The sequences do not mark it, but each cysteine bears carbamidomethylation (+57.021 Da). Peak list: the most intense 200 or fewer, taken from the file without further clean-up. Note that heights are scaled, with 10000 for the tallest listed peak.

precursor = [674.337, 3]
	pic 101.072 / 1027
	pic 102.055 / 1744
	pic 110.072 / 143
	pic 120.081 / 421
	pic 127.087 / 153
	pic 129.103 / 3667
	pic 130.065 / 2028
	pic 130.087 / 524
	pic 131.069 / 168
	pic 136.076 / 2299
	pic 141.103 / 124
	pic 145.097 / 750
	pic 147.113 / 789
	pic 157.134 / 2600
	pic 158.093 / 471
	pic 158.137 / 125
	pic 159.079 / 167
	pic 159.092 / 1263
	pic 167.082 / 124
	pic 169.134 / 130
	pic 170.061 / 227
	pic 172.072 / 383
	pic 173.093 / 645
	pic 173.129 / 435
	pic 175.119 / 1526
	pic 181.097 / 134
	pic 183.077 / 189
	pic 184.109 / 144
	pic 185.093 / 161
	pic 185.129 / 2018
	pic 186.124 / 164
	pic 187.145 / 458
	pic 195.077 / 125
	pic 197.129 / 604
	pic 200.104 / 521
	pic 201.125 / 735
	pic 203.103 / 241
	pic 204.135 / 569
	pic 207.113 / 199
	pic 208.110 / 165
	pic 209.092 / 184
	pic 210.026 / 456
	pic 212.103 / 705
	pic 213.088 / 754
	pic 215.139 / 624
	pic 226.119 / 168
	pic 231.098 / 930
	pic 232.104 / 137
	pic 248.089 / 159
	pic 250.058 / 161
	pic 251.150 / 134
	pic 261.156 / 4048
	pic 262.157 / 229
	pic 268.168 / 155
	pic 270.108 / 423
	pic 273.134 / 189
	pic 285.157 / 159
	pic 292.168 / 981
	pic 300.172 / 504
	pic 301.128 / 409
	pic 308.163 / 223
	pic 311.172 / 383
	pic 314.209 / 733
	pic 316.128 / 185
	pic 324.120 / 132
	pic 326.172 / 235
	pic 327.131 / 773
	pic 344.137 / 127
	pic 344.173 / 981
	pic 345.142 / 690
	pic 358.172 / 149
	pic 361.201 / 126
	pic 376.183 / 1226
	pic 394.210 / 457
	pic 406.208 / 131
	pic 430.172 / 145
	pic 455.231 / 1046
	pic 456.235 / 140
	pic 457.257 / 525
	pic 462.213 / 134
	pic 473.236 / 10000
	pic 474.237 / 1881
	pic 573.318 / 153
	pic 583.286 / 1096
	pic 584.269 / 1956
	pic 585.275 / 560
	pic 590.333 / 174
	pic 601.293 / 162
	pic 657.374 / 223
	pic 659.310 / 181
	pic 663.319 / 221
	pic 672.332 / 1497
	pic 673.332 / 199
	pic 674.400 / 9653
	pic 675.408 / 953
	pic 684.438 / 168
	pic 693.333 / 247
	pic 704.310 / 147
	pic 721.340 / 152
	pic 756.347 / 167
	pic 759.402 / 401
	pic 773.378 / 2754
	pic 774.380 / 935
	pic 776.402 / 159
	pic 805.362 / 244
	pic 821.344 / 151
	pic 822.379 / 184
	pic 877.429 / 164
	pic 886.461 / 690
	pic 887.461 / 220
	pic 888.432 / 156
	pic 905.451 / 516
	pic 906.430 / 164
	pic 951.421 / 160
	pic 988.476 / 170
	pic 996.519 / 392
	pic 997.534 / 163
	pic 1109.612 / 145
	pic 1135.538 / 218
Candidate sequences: {"IAYKNWETEITAQPDGGK": 0.99}
Molecular formula: C90H137N23O30 | Backbone bonds with an ion: 13 of 17 | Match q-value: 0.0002
Annotated peaks:
147.113  y1
204.135  y2
261.156  y3
376.183  y4
473.236  y5
601.293  y6
672.332  y7
773.378  y8
886.461  y9
185.129  b2
590.333  b5
776.402  b6
905.451  b7
1135.538  b9
129.103  y1-H2O
130.087  y1-NH3
186.124  y2-H2O
358.172  y4-H2O
455.231  y5-H2O
583.286  y6-H2O
584.269  y6-NH3
756.347  y8-NH3
888.432  b7-NH3
988.476  b8-H2O
157.134  a2
145.097  internal TA-CO
173.093  internal TA
185.093  internal PD-CO
187.145  internal IT-CO
197.129  internal IT-H2O
200.104  internal AQ
203.103  internal ET-CO
213.088  internal PD
215.139  internal IT
226.119  internal QP
231.098  internal ET
270.108  internal PDG
273.134  internal NW-CO
292.168  internal YK
301.128  internal NW
316.128  internal WE
327.131  internal PDGG
406.208  internal YKN
430.172  internal NWE
101.072  Imm-Q
102.055  Imm-E
136.076  Imm-Y
159.092  Imm-W
158.137  a2 M+1
232.104  internal ET M+1
262.157  y3 M+1
456.235  y5-H2O M+1
474.237  y5 M+1
585.275  y6-NH3 M+1
673.332  y7 M+1
774.380  y8 M+1
887.461  y9 M+1

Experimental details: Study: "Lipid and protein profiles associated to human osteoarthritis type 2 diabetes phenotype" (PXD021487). The origin of the sample is Homo sapiens. The digest was prepared with trypsin. Acquisition details: instrument Q Exactive, fragmentation HCD.